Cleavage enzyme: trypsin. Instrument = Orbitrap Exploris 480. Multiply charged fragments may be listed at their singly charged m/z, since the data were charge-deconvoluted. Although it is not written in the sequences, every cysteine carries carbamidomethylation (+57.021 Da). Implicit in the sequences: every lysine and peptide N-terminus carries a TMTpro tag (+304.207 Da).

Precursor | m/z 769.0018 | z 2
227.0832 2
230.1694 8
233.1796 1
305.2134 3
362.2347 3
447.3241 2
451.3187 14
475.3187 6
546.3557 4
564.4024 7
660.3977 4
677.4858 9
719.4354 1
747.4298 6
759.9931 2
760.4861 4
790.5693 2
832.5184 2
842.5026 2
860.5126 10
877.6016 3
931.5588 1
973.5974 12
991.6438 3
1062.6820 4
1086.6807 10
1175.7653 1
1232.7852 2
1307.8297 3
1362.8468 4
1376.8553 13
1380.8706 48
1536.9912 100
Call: GIANSILIK (firm, 99%)
Modifications: only the fixed ones
Molecular formula: C58[13C]14H127N13[15N]4O18
Explained intensity: 73%
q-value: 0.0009
Precursor neutral mass: 1535.989 Da
Residues the ladder does not order: none
Interpreted peaks:
tag ion	305.2134
b1	362.2347
a2	447.3241
y1	451.3187
b2	475.3187
b3	546.3557
y2	564.4024
b4	660.3977
y3	677.4858
a5	719.4354
b5	747.4298
precursor-H2O 2+	759.9931
precursor-NH3 2+	760.4861
y4	790.5693
a6	832.5184
b6-H2O	842.5026
b6	860.5126
y5	877.6016
b7	973.5974
y6	991.6438
y7	1062.6820
b8	1086.6807
y8	1175.7653
precursor	1536.9912